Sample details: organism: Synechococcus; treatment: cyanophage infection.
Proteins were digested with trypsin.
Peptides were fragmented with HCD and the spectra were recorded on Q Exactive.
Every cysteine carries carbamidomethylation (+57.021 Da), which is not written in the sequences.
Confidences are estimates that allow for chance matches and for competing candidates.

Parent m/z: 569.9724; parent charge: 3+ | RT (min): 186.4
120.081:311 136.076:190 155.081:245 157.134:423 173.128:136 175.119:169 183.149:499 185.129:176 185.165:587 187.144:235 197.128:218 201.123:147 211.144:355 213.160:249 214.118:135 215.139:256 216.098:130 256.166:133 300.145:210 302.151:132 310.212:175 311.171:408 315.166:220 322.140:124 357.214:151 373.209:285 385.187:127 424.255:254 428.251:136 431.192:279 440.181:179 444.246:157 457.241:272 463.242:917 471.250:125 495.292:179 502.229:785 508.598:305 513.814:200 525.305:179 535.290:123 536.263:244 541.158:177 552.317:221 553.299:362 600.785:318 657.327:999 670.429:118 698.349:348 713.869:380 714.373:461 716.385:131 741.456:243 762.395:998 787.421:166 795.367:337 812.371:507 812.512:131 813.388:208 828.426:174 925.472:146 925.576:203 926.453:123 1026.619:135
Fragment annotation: none made
Assignment: unknown